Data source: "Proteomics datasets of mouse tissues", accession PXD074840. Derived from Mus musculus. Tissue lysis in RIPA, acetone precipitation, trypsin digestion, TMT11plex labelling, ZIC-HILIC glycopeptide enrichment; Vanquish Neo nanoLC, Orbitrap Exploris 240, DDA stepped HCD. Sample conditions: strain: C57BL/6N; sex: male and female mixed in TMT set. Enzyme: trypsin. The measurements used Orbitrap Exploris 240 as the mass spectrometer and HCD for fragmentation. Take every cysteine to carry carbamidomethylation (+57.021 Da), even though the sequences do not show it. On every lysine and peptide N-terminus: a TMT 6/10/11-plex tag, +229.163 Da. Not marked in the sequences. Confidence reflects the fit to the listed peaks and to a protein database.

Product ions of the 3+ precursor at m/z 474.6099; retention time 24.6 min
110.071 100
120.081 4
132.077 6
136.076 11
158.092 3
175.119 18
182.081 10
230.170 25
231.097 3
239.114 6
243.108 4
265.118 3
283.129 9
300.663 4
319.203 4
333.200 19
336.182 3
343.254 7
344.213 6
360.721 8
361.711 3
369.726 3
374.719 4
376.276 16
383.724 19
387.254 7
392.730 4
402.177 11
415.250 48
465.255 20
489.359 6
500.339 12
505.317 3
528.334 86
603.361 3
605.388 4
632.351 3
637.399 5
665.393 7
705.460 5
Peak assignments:
376.276,y1
637.399,y3
319.203,y3^2
383.724,y4^2
344.213,b1
415.250,b2
374.719,y4-H2O^2
387.254,a2
120.081,F immonium
230.170,tag ion
Possible peptides: {"NAQIEFNK": "85%", "NAIQEFNK": "5%"}
Two adjacent residues could be the other way round.
PTMs: only the fixed ones
Error: -0.1 ppm
Cleavages seen: 5 of 7
Order not fixed by the main ion series: Q3-I4, F6-N7